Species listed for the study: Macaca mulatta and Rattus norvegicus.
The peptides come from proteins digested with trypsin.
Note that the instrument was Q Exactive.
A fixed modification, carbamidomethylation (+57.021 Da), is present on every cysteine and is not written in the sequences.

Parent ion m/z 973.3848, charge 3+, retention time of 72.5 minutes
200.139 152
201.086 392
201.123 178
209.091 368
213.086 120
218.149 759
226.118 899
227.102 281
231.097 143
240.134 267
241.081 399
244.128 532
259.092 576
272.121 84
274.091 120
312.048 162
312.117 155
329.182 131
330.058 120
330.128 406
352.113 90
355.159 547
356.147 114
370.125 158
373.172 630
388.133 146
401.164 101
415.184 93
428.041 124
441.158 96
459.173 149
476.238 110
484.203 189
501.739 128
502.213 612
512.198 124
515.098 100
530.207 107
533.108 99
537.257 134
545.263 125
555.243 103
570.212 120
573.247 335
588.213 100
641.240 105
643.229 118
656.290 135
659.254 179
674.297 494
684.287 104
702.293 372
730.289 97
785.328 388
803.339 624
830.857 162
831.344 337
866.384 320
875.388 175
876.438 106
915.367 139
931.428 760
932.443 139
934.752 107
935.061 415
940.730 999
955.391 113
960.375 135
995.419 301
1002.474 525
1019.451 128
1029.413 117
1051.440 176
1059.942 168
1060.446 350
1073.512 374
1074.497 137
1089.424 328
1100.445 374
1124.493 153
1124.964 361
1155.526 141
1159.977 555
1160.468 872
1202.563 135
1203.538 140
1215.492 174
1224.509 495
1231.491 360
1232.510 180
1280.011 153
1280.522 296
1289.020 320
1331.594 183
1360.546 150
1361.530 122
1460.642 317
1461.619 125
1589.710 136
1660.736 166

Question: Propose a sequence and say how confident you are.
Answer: DKEEAEEEEAAEEEEAAKEES(+79.97)EEAK (0.99)

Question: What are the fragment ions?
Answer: 940.73 = precursor-H3PO4+++, 226.12 = b2-H2O, 1160.47 = b10, 931.43 = y8-H3PO4, 218.15 = y2, 373.17 = b3, 803.34 = y7-H3PO4, 502.21 = b4, 259.09 = internal EE, 1159.98 = y21-H3PO4++, 355.16 = b3-H2O, 244.13 = b2, 1002.47 = y9-H3PO4, 1224.51 = y22-H3PO4++, 674.30 = y6-H3PO4, 330.13 = internal EEA, 241.08 = internal EE-H2O, 201.09 = internal EA, 1100.45 = y9, 1073.51 = y10-H3PO4, 702.29 = b6, 1231.49 = b11, 1060.45 = y19-H3PO4++ M+1, 831.34 = b7, 573.25 = b5, 1089.42 = b9, 1289.02 = y23-H3PO4++, 866.38 = y16-H3PO4++, 1460.64 = y13-H3PO4, 995.42 = y18-H3PO4++, 227.10 = b2-NH3, 484.20 = b4-H2O, 1331.59 = y12-H3PO4, 201.12 = y2-NH3, 1059.94 = y19-H3PO4++, 1660.74 = y15-H3PO4, 830.86 = y15-H3PO4++, 370.13 = internal EEE-H2O, 312.12 = internal EEA-H2O, 200.14 = y2-H2O, 1360.55 = b12, 459.17 = internal EEAE, 388.13 = internal EEE, 231.10 = internal EE-CO, 915.37 = y16++, 1589.71 = y14-H3PO4, 1202.56 = y11-H3PO4, 960.38 = b8, 537.26 = y10-H3PO4++, 329.18 = y3-H2O, 501.74 = y9-H3PO4++, 545.26 = y5-H3PO4, 643.23 = y5, 1029.41 = y8, 356.15 = b3-NH3, 476.24 = y4, 684.29 = b6-H2O, 555.24 = b5-H2O, 401.16 = internal EEAA, 272.12 = internal EAA

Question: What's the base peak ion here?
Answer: Ion: precursor-H3PO4+++. m/z: 940.730. Corresponds to the whole peptide after loss of phosphoric acid.

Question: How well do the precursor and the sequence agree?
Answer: The error is -2.5 ppm relative to the theoretical m/z of 973.3872.

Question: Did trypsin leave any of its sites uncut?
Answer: Yes; the enzyme missed 2, after K2 and K18.